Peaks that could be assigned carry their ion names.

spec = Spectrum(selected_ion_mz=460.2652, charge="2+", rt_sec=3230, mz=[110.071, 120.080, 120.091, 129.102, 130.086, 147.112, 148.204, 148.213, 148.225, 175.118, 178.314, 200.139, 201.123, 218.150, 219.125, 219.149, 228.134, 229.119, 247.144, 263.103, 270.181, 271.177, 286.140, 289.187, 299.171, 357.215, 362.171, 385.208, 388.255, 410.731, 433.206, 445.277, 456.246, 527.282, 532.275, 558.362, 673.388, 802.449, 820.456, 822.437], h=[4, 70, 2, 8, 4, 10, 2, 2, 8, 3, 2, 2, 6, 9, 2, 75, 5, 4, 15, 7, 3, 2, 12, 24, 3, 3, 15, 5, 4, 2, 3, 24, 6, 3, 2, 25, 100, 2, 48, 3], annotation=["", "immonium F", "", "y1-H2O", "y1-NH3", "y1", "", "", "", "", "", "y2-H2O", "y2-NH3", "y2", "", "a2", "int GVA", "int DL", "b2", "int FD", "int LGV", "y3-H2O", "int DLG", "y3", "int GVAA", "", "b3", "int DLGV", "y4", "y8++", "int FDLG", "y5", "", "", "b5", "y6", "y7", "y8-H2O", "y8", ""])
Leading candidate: VFDLGVAAK
Estimated probability: 0.99
Modified residues: none
Elemental formula: C43H70N10O12
Theoretical neutral mass: 918.5175 Da
Precursor mass error: -1.8 ppm
Bonds covered: 8 of 8
Order taken from the database: none

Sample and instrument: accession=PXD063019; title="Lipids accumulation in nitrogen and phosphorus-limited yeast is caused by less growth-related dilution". The study's record names Yarrowia lipolytica and Rhodotorula toruloides. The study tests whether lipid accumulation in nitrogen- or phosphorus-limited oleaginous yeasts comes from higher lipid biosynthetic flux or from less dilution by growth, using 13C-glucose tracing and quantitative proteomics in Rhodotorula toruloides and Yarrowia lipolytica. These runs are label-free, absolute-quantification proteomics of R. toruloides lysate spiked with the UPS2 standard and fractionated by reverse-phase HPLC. Experimental condition: strain: IFO0880; material: cells; method: label-free data-dependent acquisition, Orbitrap Fusion Lumos. The sample was digested using trypsin. Fragmentation | HCD.